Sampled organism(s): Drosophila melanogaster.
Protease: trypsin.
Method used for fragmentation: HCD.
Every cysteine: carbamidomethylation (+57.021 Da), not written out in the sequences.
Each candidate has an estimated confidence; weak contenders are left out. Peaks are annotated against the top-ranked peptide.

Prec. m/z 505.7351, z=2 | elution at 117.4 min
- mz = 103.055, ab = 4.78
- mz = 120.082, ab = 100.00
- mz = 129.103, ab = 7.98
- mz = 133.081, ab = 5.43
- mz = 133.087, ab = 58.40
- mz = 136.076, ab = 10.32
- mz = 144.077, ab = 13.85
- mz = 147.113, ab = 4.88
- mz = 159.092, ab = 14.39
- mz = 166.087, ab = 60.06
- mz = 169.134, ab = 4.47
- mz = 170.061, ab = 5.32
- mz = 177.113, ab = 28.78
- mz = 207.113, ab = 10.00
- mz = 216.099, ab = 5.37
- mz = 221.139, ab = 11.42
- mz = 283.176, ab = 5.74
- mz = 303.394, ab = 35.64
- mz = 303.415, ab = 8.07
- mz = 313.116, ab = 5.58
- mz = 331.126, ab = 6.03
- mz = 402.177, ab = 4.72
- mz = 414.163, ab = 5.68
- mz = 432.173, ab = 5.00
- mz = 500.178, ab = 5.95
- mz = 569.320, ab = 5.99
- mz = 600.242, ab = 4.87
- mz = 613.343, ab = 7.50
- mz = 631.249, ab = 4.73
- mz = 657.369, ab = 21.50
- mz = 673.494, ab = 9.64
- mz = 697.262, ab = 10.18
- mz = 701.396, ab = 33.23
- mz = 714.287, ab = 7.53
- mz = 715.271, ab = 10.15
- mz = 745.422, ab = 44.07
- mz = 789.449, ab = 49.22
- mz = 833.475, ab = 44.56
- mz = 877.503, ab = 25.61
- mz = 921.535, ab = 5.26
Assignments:
y1 +F	166.087
b3 +WNT	402.177
b5 +DN	631.249
b4-17	500.178
b6-18	714.287
b6-17	715.271
internal-NTD-18	313.116
internal-NTD	331.126
internal-TDNT	432.173
F immonium	120.082
W immonium	159.092
Leading candidate: WNTDNTLF
Est. probability: 0.55
Lower-ranked matches: none
Precursor neutral mass: 1009.456 Da